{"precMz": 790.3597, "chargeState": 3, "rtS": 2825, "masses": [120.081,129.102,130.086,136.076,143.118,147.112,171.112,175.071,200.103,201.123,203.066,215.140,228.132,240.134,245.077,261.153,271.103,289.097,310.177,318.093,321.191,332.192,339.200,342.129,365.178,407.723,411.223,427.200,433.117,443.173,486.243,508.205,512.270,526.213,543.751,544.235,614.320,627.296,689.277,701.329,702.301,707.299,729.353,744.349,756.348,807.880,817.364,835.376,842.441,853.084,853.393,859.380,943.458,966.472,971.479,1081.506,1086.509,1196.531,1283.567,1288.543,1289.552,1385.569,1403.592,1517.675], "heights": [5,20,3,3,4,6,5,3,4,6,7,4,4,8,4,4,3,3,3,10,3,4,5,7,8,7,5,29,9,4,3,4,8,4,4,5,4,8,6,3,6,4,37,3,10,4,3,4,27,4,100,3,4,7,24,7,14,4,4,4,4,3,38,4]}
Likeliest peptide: VQRETDIEDSDDIPEDTTYK (confident)
Modifications: none; Calculated monoisotopic mass: 2368.0554 Da; Error: +0.8 ppm; Intensity explained: 78%; Protein match: Coagulation factor V (F5, P12259); Neutral mass: 2368.057 Da
Explained peaks: {"y1": 147.112, "y2": 310.177, "y3": 411.223, "y4": 512.270, "y5": 627.296, "y6": 756.348, "y7": 853.393, "y7(2+)": 427.200, "y8": 966.472, "y9": 1081.506, "y10": 1196.531, "y11": 1283.567, "b2": 228.132, "b5": 614.320, "b6": 729.353, "b6(2+)": 365.178, "b7": 842.441, "b8": 971.479, "b8(2+)": 486.243, "b9": 1086.509, "b9(2+)": 543.751, "b11": 1288.543, "b12": 1403.592, "b12(2+)": 702.301, "y1-18": 129.102, "y1-17": 130.086, "y7-18": 835.376, "b12-18": 1385.569, "internal-DS-28": 175.071, "internal-DS": 203.066, "internal-ED": 245.077, "internal-DSD": 318.093, "internal-PED": 342.129, "internal-DSDD": 433.117, "immonium Y": 136.076, "b11 isotope": 1289.552}

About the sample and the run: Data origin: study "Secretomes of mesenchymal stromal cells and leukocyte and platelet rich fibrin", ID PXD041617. The sample comes from Homo sapiens. Sample conditions: material: L-PRF conditioned medium; extract: conditioned medium, 3 kDa ultrafiltration. Peptides were generated by digestion with trypsin. Instrument and fragmentation method: LTQ Orbitrap Elite, HCD.